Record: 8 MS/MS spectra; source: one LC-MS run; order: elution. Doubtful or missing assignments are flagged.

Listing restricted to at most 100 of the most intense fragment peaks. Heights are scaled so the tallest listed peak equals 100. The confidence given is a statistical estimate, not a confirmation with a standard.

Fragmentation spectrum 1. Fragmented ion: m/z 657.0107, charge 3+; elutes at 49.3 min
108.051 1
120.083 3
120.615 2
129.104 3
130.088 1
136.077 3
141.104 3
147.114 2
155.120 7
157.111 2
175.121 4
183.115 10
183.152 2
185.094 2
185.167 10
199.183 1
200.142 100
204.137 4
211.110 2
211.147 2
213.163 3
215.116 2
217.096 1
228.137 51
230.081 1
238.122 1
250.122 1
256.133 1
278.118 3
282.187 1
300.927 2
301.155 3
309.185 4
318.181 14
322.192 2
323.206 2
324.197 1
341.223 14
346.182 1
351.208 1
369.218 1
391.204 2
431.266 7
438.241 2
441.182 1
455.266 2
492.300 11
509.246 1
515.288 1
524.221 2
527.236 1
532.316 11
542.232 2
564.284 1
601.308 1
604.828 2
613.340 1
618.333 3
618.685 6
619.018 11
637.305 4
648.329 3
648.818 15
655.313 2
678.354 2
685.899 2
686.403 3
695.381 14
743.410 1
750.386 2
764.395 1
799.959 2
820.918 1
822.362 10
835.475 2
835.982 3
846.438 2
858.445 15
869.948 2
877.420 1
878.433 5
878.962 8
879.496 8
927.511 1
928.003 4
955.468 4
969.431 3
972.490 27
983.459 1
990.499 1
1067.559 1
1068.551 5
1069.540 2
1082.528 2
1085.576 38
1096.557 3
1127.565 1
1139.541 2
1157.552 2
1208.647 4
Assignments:
y1	175.121
y7	877.420
y8	990.499
y9	1127.565
y9++	564.284
y14++	820.918
y15++	878.433
b2	213.163
y1-H2O	157.111
y8-H2O	972.490
y15-CH4SO++	846.438
b7-H2O	695.381
a2	185.167
Proposed sequence: IVDNGTLQHLEEISM(+15.99)PR via the M+1 peak (uncertain)

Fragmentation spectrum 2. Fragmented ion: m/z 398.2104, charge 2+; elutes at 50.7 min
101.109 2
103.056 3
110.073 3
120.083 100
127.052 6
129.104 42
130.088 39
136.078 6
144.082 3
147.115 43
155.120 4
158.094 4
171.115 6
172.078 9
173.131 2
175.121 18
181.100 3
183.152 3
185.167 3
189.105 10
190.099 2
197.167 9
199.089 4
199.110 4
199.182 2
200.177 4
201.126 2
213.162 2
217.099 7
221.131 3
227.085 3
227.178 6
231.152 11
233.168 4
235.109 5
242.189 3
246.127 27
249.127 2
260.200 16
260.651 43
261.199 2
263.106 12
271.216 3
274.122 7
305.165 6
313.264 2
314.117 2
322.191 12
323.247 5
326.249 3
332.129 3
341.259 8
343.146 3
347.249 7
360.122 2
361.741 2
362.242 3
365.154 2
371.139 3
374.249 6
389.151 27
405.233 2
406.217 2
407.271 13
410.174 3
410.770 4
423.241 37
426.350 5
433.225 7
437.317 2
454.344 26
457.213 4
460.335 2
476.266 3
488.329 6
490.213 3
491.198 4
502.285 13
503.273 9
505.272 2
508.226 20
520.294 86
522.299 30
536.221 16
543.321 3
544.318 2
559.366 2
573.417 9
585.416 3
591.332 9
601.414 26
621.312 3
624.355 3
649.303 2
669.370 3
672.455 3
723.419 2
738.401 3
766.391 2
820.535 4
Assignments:
y1	147.115
y2	260.200
y3	407.271
y4	522.299
y5	669.370
b2	127.052
b3	274.122
b4	389.151
b5	536.221
b6	649.303
y1-H2O	129.104
y1-NH3	130.088
y2-H2O	242.189
y4-NH3	505.272
b4-H2O	371.139
a3	246.127
a5	508.226
a6	621.312
internal S(-18.01)FD-H2O	314.117
internal S(-18.01)FD	332.129
internal FDF	410.174
imm(K)	101.109
imm(F)	120.083
Proposed sequence: GS(-18.01)FDFLK (probable)
Chemical formula: C39H54N8O10
Share of listed intensity explained: 43%
Bond coverage: 5 of 6

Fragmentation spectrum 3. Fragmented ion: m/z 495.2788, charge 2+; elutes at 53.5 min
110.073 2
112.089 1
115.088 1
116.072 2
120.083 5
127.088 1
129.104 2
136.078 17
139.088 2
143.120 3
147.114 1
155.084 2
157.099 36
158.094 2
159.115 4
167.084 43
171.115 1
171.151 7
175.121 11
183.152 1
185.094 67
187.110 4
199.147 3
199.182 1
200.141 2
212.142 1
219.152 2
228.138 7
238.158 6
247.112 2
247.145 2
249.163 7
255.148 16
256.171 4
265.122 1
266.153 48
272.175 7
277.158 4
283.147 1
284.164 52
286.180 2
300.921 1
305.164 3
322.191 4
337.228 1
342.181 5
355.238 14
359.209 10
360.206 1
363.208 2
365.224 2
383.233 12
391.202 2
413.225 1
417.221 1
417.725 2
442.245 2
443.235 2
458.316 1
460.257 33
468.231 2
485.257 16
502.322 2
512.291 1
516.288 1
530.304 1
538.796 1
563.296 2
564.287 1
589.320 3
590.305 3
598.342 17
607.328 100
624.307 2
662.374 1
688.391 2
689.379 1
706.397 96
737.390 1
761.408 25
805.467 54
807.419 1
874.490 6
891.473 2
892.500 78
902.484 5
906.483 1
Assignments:
y1	175.121
y2	272.175
y3	359.209
y4	460.257
y5	607.328
y6	706.397
y7	805.467
y8	892.500
b2	185.094
b3	284.164
b4	383.233
b5	530.304
y1-NH3	158.094
y2-NH3	255.148
y3-NH3	342.181
y4-H2O	442.245
y4-NH3	443.235
y5-H2O	589.320
y5-NH3	590.305
y6-H2O	688.391
y8-H2O	874.490
b2-H2O	167.084
b3-H2O	266.153
b4-H2O	365.224
b5-H2O	512.291
a2	157.099
a3	256.171
a4	355.238
internal SV-CO	159.115
internal VV-CO	171.151
internal SV	187.110
internal VV	199.147
internal VF-CO	219.152
internal VF	247.145
internal SVV	286.180
imm(R-NH3)	112.089
imm(F)	120.083
Proposed sequence: PSVVFTSPR (secure)
Chemical formula: C45H72N12O13
Share of listed intensity explained: 81%
Bond coverage: 8 of 8

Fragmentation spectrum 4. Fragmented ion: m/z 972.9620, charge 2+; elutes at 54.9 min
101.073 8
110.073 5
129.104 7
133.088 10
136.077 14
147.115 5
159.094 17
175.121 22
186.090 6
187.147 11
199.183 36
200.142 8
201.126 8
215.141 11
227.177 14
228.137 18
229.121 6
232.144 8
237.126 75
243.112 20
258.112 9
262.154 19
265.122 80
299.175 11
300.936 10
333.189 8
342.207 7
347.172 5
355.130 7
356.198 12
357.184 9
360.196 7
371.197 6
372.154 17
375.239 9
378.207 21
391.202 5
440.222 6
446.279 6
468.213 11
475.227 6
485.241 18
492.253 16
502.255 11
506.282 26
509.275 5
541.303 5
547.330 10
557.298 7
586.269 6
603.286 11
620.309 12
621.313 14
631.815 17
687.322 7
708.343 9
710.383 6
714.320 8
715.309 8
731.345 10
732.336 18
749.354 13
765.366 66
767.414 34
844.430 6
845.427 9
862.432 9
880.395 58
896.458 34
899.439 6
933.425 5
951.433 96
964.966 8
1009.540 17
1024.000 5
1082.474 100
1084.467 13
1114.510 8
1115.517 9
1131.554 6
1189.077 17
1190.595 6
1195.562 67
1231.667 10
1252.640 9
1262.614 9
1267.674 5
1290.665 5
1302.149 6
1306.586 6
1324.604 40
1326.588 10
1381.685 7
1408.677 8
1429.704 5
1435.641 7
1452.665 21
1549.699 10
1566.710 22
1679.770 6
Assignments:
y1	175.121
y2	262.154
y3	375.239
y4	506.282
y5	621.313
y6	708.343
y7	765.366
y8	880.395
y9	951.433
y10	1082.474
y11	1195.562
y12	1324.604
y13	1452.665
y14	1566.710
b2	265.122
b3	378.207
b4	492.253
b5	620.309
b6	749.354
y9-H2O	933.425
y13-NH3	1435.641
b3-H2O	360.196
b4-NH3	475.227
b5-NH3	603.286
b6-H2O	731.345
b6-NH3	732.336
b7-H2O	844.430
b12-NH3	1306.586
a2	237.126
internal LN-CO	200.142
internal LS	201.126
internal LN	228.137
internal NQ	243.112
internal QE	258.112
internal LNQ	356.198
internal QEL	371.197
internal NQE	372.154
internal YLN	391.202
internal LNQE	485.241
imm(Q)	101.073
imm(Y)	136.077
b7-H2O 13C	845.427
Proposed sequence: TYLNQELMADGSDMLSR via the M+1 peak (secure)
Chemical formula: C80H130N22O30S2
Share of listed intensity explained: 64%
Bond coverage: 15 of 16

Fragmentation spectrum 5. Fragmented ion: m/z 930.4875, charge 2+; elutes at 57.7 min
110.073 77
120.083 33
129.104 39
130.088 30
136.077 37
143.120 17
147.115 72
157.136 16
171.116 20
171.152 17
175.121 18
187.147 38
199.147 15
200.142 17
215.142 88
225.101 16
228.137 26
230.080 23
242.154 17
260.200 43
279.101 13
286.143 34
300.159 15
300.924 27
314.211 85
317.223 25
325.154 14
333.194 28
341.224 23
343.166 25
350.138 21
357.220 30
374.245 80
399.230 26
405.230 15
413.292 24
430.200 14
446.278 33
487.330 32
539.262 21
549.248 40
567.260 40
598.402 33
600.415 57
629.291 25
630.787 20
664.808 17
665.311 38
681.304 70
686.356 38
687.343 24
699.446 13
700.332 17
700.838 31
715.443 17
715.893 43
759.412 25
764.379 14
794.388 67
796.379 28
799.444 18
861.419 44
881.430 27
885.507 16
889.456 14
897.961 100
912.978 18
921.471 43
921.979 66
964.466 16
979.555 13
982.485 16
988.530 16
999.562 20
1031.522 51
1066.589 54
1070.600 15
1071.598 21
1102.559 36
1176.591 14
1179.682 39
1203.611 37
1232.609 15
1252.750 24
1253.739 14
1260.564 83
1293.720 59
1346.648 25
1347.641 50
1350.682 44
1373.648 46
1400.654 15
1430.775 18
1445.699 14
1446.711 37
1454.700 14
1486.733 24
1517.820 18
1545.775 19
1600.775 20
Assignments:
y1	147.115
y2	260.200
y3	374.245
y4	487.330
y5	600.415
y6	715.443
y8	979.555
y9	1066.589
y10	1179.682
y11	1293.720
y12	1430.775
y12++	715.893
y13	1517.820
y13++	759.412
b2	230.080
b3	343.166
b4	430.200
b5	567.260
b6	681.304
b7	794.388
b8	881.430
b11	1260.564
b11++	630.787
b12	1373.648
b13	1486.733
b14	1600.775
y1-H2O	129.104
y1-NH3	130.088
y3-NH3	357.220
b3-H2O	325.154
b5-H2O	549.248
b9-H2O	964.466
a5	539.262
precursor-NH3++	921.979
internal NL-CO	200.142
internal SH	225.101
internal NL	228.137
internal YD	279.101
internal LLN	341.224
imm(H)	110.073
imm(Y)	136.077
Proposed sequence: NS(+27.99)LSHNLSTYDLLNIK (uncertain) or (+27.99)-NSLSHNLSTYDLLNIK (outside chance)

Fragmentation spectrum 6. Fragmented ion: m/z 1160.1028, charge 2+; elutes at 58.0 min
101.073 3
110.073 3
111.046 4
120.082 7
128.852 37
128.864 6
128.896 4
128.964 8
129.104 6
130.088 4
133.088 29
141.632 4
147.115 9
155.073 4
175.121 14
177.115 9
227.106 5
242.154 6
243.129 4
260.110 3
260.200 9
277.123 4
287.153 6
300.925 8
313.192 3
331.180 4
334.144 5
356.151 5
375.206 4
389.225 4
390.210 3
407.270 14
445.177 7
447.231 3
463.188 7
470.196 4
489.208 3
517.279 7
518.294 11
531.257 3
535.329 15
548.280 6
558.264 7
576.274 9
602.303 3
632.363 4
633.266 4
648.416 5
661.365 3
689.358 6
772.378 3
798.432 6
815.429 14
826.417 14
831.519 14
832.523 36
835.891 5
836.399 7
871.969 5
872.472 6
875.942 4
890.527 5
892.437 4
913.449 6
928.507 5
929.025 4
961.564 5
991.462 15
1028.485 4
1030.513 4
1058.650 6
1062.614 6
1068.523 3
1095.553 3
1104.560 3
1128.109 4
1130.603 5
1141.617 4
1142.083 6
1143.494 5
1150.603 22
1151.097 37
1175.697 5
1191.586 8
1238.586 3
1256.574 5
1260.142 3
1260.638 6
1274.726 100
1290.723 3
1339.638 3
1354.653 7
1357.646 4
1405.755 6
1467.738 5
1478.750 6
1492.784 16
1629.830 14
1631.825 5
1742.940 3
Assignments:
y1	147.115
y2	260.200
y3	407.270
y4	535.329
y5	648.416
y7	890.527
y8	961.564
y9	1062.614
y10	1175.697
y11	1290.723
y12	1405.755
y13	1492.784
y14	1629.830
y14++	815.429
y15	1742.940
y15++	871.969
y16++	928.507
b3	334.144
b4	463.188
b5	576.274
b6	689.358
b7	826.417
b8	913.449
b9	1028.485
b10	1143.494
b11	1256.574
b12	1357.646
b15++	835.891
b16++	892.437
y1-H2O	129.104
y1-NH3	130.088
y4-NH3	518.294
b4-H2O	445.177
b5-H2O	558.264
b11-H2O	1238.586
b12-H2O	1339.638
a5	548.280
a6	661.365
precursor-H2O++	1150.603
precursor-NH3++	1151.097
internal IQF	389.225
internal FEL	390.210
internal GFEL	447.231
imm(Q)	101.073
imm(H)	110.073
imm(F)	120.082
b15++ 13C	836.399
y15++ 13C	872.472
Proposed sequence: EGFELLHSDDLTANQIQFLK via the M+1 peak (secure)
Chemical formula: C104H160N26O34
Share of listed intensity explained: 44%
Bond coverage: 16 of 19

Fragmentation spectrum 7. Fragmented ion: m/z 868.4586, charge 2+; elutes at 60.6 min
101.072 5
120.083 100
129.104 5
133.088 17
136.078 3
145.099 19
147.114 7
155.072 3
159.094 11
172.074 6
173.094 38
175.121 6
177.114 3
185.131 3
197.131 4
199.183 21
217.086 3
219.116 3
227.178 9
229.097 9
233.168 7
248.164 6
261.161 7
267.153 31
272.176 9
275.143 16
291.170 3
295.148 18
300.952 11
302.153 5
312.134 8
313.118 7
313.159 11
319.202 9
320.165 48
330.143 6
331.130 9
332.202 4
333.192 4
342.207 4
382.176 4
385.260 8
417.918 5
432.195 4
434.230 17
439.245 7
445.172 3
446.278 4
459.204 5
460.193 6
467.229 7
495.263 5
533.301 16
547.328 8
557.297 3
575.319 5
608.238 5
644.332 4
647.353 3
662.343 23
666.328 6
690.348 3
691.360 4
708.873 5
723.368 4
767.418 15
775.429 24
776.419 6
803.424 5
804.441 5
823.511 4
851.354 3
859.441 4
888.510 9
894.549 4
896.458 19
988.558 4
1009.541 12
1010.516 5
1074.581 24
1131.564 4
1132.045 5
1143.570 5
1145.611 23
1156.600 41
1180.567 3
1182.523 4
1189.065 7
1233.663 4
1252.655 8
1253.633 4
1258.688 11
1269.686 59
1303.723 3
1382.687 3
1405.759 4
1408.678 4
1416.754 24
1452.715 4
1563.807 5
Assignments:
y1	147.114
y2	248.164
y3	319.202
y4	434.230
y5	533.301
y6	662.343
y7	775.429
y8	888.510
y11	1156.600
y12	1269.686
y13	1416.754
y13++	708.873
y14	1563.807
b2	173.094
b3	320.165
b4	467.229
b10	1074.581
y1-H2O	129.104
y6-H2O	644.332
y12-NH3	1252.655
b3-H2O	302.153
a2	145.099
internal NG	172.074
internal LI-CO	199.183
internal AF	219.116
internal LI	227.178
internal FL-CO	233.168
internal FL	261.161
internal FF-CO	267.153
internal FF	295.148
internal IEV	342.207
internal LNGD(-18.01)	382.176
imm(F)	120.083
Proposed sequence: TAFFLNGD(-18.01)LIEVDATK (probable)
Chemical formula: C80H122N18O25
Share of listed intensity explained: 60%
Bond coverage: 12 of 15

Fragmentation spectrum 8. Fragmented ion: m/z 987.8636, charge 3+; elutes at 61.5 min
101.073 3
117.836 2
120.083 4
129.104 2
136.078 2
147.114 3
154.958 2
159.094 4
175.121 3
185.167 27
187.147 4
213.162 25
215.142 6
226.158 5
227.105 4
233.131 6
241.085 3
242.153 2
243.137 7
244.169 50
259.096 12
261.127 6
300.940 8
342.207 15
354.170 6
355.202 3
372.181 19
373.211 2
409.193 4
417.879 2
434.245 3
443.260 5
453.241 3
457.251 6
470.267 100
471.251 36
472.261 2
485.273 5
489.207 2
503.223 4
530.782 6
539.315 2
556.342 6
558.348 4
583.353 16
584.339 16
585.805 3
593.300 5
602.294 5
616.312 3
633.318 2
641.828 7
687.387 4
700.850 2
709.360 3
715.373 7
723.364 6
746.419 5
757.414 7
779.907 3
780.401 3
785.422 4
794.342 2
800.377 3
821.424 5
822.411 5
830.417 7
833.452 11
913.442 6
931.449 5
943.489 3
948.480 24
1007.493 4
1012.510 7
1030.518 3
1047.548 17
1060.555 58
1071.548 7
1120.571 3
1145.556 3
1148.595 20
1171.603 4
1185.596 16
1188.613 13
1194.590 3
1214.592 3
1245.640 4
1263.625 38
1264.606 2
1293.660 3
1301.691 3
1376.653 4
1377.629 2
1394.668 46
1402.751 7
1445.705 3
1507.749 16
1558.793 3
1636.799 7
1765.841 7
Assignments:
y1	175.121
y5	558.348
y6	687.387
y9	1060.555
y9++	530.782
y10	1188.613
y11	1301.691
y12	1402.751
b7	757.414
b8	943.489
b9	1071.548
b10	1185.596
b10++	593.300
b11++	641.828
b12	1445.705
b12++	723.364
b13	1558.793
b13++	779.907
b14++	830.417
y10-NH3	1171.603
y10-H2O++	585.805
b11-NH3++	633.318
b14-H2O++	821.424
imm(Q)	101.073
imm(F)	120.083
imm(Y)	136.078
imm(W)	159.094
Proposed sequence: RLGIMADWQNPYITLQPEFEAAQLR via the M+1 peak (probable)
Chemical formula: C134H206N36O38S
Share of listed intensity explained: 21%
Bond coverage: 13 of 24

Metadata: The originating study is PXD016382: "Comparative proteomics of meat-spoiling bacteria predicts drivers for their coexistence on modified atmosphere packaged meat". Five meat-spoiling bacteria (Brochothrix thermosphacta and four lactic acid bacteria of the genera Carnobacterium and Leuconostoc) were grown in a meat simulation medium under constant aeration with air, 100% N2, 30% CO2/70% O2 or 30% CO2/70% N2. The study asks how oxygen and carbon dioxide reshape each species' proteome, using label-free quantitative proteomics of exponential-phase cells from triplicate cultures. Sample details: material: bacterial cells; medium: meat simulation medium; time: exponential growth phase. The digestion used trypsin. Note that the data were acquired on Q Exactive HF-X with HCD fragmentation.